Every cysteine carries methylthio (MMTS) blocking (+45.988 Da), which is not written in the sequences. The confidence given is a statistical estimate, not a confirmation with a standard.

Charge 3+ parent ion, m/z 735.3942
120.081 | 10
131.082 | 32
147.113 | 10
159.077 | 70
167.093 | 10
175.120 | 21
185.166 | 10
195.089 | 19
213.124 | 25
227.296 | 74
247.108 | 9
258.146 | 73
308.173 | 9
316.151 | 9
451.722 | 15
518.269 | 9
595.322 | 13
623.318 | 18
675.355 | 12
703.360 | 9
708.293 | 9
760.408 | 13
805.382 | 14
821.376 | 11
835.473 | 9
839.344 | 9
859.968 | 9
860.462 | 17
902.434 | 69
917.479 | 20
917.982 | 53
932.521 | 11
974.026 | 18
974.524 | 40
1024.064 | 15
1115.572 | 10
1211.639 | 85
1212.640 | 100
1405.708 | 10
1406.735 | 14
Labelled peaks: 175.120 (y_1) | 518.269 (y_5) | 805.382 (y_8) | 902.434 (y_9) | 451.722 (y_9²⁺) | 1211.639 (y_12) | 1405.708 (y_14) | 703.360 (y_14²⁺) | 859.968 (y_17²⁺) | 917.479 (y_18²⁺) | 974.026 (y_19²⁺) | 159.077 (b_2) | 258.146 (b_3) | 131.082 (a_2) | 167.093 (int(GH-CO)) | 195.089 (int(GH)) | 308.173 (int(IGH)) | 316.151 (int(LN(deam)S)) | 974.524 (y_19²⁺ 13C) | 1212.640 (y_12 13C)
Putative peptide: SAVLN(deam)SLIGHPVLPTGENGATR
ID confidence: 60%
Alternative assignments: n/a
Neutral mass: 2203.161 Da

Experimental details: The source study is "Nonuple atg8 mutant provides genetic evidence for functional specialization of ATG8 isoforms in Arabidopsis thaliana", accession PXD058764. Species sampled: Arabidopsis thaliana. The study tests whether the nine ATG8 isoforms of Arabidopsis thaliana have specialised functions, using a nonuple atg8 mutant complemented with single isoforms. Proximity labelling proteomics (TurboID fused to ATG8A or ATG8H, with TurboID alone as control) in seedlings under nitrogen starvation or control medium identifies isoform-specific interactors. The protease used was trypsin. Peptides were fragmented with HCD and the spectra were recorded on Orbitrap Exploris 480.